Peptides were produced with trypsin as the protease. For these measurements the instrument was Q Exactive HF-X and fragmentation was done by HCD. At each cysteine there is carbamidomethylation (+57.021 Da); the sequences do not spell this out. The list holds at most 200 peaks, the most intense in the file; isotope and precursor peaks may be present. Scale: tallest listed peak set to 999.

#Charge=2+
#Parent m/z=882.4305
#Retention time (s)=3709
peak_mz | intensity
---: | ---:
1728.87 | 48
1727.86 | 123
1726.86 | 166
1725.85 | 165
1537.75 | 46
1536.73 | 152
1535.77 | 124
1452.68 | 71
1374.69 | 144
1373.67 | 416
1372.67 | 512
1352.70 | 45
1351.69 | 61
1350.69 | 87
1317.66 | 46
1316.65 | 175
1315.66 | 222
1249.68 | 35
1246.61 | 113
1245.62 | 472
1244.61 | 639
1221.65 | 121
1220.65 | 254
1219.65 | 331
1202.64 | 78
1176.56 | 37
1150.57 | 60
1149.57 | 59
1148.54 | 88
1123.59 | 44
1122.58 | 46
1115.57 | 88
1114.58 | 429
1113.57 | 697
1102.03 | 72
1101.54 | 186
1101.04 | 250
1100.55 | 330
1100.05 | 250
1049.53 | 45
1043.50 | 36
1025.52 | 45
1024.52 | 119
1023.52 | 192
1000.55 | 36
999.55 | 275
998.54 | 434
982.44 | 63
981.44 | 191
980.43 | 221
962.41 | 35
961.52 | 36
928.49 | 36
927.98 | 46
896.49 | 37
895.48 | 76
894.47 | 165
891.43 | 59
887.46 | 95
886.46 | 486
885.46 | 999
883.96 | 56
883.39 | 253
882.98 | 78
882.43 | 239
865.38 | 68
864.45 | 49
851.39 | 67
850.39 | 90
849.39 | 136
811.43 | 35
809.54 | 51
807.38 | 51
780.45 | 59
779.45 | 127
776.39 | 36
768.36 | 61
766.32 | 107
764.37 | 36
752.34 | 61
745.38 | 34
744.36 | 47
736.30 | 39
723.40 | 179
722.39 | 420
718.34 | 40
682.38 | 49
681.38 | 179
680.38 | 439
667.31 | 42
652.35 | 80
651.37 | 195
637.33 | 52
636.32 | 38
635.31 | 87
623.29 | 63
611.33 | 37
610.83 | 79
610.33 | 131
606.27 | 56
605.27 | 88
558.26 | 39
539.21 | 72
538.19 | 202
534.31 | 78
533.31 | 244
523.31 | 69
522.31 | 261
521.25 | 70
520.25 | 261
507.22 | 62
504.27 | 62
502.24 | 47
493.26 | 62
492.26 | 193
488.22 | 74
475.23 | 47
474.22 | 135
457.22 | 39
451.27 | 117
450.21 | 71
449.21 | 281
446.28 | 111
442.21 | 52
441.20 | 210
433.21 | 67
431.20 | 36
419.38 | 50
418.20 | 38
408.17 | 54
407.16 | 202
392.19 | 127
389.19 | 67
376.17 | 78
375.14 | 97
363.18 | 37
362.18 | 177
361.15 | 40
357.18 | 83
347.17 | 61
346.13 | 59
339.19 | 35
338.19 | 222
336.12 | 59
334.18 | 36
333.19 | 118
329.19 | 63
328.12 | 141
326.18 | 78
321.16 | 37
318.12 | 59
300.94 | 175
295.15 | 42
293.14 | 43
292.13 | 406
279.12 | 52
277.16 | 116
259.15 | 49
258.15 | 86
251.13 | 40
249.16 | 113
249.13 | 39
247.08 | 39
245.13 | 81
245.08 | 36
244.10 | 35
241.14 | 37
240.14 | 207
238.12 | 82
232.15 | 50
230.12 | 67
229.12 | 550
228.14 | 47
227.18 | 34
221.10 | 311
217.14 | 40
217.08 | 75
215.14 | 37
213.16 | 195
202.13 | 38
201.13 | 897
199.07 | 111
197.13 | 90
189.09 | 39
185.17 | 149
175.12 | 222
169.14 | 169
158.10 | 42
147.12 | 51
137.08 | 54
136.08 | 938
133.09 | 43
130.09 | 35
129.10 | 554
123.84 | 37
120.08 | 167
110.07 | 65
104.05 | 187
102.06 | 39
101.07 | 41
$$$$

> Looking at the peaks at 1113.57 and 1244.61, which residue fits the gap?
The peaks are 131.04 apart, matching methionine (M) with residue mass 131.04.

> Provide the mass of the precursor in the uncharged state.
First m/z − 1.00728, then × 2: 1762.846 Da.

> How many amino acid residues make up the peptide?
Residue count: 15.

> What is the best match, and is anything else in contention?
DIYGAMDIYAEAIYR
Reliability: 99%
Also possible: none in contention

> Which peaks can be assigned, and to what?
175.12,y1
338.19,y2
451.27,y3
522.31,y4
722.39,y6
885.46,y7
998.54,y8
1113.57,y9
1244.61,y10
1315.66,y11
1372.67,y12
229.12,b2
392.19,b3
449.21,b4
766.32,b7
158.10,y1-NH3
321.16,y2-NH3
431.20,b4-H2O
502.24,b5-H2O
201.13,a2
882.43,precursor²⁺
221.10,internal YG
247.08,internal MD
249.16,internal IY-CO
277.16,internal IY
292.13,internal YGA
318.12,internal AMD
375.14,internal GAMD
102.06,imm. E
104.05,imm. M
136.08,imm. Y
137.08,imm. Y M+1
202.13,a2 M+1
230.12,b2 M+1
293.14,internal YGA M+1
339.19,y2 M+1
450.21,b4 M+1
523.31,y4 M+1
723.40,y6 M+1
886.46,y7 M+1
887.46,y7 M+2
999.55,y8 M+1
1000.55,y8 M+2
1114.58,y9 M+1
1245.62,y10 M+1
1316.65,y11 M+1
1317.66,y11 M+2
1373.67,y12 M+1
1374.69,y12 M+2

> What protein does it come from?
Dipeptidase (CKN69_10985, A0A7Z8G4U7, Carnobacterium divergens), residues 427 to 441; number of other genes with the same peptide: 1.

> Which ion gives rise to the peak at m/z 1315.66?
Assignment for m/z 1315.66: y11, i.e. the last 11 residues (AMDIYAEAIYR), charge 1+.

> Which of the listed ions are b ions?
b2, b3, b4 and b7.